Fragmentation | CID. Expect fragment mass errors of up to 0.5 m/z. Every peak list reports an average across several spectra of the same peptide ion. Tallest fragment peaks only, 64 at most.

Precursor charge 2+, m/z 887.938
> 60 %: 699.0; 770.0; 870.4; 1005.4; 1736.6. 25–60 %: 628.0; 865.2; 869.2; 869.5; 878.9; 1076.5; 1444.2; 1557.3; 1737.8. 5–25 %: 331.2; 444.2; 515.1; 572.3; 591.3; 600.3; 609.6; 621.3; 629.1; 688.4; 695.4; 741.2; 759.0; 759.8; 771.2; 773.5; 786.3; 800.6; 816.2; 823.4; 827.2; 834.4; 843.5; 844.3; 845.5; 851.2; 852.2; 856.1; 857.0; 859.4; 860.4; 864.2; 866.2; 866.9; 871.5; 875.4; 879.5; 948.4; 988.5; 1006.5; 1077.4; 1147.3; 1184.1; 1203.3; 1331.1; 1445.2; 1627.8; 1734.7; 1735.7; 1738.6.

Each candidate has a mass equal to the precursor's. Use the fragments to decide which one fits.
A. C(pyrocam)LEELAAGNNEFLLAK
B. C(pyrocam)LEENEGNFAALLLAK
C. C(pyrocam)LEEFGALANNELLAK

A. Compare the matched b and y ions: 20 for A, 14 for B and 9 for C.

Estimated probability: 99%
Ions assigned: 331.2 = y3, 444.2 = y4, 515.1 = b4, 591.3 = y5, 628.0 = b5, 629.1 = b5 isotope, 695.4 = y13++, 699.0 = b6, 759.8 = y14++, 770.0 = b7, 816.2 = y7-H2O or y15++, 827.2 = b8, 834.4 = y7, 878.9 = p-H2O++, 879.5 = p-NH3++, 948.4 = y8, 1005.4 = y9, 1006.5 = y9 isotope, 1076.5 = y10, 1077.4 = y10 isotope, 1147.3 = y11, 1184.1 = b11, 1331.1 = b12, 1444.2 = b13, 1445.2 = b13 isotope, 1557.3 = b14